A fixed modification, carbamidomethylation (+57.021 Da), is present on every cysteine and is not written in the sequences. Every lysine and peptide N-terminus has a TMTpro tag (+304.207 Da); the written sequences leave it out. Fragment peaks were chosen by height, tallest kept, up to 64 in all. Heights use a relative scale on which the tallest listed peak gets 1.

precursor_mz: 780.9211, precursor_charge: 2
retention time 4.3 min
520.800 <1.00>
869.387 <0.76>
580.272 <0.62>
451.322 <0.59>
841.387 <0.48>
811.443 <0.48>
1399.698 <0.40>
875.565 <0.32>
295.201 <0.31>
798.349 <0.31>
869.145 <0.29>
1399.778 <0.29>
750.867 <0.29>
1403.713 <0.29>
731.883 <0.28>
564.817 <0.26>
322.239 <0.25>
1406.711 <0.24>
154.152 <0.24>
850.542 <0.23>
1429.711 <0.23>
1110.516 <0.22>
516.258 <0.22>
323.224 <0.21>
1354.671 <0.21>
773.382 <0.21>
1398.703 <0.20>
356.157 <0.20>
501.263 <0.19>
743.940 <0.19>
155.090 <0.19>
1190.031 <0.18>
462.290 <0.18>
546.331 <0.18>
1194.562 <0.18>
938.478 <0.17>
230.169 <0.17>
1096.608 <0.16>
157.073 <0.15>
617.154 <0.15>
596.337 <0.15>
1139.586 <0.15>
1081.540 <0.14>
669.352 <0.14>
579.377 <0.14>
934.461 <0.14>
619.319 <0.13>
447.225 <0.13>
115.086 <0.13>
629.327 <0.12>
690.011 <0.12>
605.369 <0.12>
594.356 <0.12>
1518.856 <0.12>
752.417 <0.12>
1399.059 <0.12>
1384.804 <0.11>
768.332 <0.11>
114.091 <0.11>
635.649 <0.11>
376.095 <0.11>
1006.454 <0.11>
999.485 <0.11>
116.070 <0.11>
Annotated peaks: 451.322: y1 | 579.377: y2 | 850.542: y5 | 1096.608: y7 | 580.272: b2 | 798.349: b4 | 869.387: b5 | 1110.516: b7 | 841.387: a5
First choice: CDMSALQK - 0.99
Mods: only the fixed ones
Formula: C53[13C]14H115N13[15N]4O20S2
Calculated monoisotopic mass: 1559.8297 Da
Precursor mass error: -1.3 ppm
Bonds covered: 7 of 7
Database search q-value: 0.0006
Protein: SWI/SNF-related matrix-associated actin-dependent regulator of chromatin subfamily A member 2 (SMARCA2, P51531)
Position in protein: 968-975
Order taken from the database: none

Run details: Taxonomy: Homo sapiens. The digest was prepared with trypsin. Acquisition details: instrument Orbitrap Astral, fragmentation HCD.